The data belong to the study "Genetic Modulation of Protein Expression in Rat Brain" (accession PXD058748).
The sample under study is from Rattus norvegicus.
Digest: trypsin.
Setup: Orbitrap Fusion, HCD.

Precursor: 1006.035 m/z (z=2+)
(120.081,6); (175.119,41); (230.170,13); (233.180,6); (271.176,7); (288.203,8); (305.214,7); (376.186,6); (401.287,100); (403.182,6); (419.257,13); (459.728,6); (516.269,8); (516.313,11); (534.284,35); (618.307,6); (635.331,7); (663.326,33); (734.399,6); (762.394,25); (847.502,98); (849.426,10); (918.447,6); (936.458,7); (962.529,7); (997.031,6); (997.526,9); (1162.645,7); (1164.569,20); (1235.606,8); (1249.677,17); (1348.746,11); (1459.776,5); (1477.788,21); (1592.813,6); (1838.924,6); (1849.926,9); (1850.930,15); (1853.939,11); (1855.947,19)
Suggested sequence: [TMTpro]-NDEVSSLDAFLDLIR
Estimated confidence: high
Elemental formula: C82[13C]7H144N20[15N]2O30
Monoisotopic mass: 2010.0594 Da
Bonds covered: 13 of 14
Observed mass: 2010.055 Da
Residues whose order the peaks leave open: F10-L11
Fragment assignments: 175.119: y1 | 288.203: y2 | 401.287: y3 | 516.313: y4 | 847.502: y7 | 962.529: y8 | 1162.645: y10 | 1249.677: y11 | 1348.746: y12 | 1477.788: y13 | 1592.813: y14 | 419.257: b1 | 534.284: b2 | 663.326: b3 | 762.394: b4 | 849.426: b5 | 936.458: b6 | 1164.569: b8 | 1235.606: b9 | 271.176: y2-NH3 | 1459.776: y13-H2O | 516.269: b2-H2O | 918.447: b6-H2O | 635.331: a3 | 734.399: a4 | 997.031: p-H2O(2+) | 997.526: p-NH3(2+) | 376.186: int FLD | 403.182: int EVSS | 120.081: F immonium | 305.214: cleaved tag